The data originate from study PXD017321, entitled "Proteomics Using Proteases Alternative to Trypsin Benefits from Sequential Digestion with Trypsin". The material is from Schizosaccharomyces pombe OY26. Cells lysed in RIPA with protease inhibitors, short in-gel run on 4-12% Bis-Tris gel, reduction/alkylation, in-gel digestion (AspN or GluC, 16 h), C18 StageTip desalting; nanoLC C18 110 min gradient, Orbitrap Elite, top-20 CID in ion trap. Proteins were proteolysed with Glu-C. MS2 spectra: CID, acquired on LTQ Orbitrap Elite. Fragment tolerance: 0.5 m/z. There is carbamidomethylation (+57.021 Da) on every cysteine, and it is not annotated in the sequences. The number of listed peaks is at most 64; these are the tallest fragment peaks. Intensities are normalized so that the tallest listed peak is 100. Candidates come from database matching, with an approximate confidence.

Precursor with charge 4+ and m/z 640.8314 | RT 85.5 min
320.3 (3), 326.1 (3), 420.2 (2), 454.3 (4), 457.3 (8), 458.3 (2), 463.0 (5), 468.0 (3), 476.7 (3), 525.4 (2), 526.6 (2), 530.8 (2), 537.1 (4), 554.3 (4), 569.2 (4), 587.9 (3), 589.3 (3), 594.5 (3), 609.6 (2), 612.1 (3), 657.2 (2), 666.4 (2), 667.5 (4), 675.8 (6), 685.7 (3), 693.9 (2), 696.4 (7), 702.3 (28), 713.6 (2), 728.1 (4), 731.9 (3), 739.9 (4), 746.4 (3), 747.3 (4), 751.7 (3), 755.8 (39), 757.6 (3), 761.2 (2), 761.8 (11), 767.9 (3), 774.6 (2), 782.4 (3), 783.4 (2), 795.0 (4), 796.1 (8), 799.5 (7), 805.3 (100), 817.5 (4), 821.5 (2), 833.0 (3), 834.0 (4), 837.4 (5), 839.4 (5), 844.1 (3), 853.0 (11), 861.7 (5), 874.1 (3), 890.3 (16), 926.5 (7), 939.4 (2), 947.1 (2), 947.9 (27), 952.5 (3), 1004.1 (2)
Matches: {"SKQIPIDGIVCSPMRRTLQTME": "almost certain"}
PTMs: only the fixed ones | Molecular formula: C107H186N32O34S3 | Precursor mass error: -0.2 ppm | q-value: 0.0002 | Source protein: Probable phosphatase SPAC5H10.03 (SPAC5H10.03, Q09676) | Precursor neutral mass: 2559.296 Da
Assigned peaks: 755.8 is y12++, 890.3 is y15++, 947.9 is y16++, 702.3 is y18+++, 457.3 is b4+, 554.3 is b5+, 667.5 is b6+, 782.4 is b7+, 839.4 is b8+, 952.5 is b9+, 761.8 is b20+++, 796.1 is y13-H2O++, 821.5 is b8-H2O+, 805.3 is y13++ or b21+++, 458.3 is b4+ isotope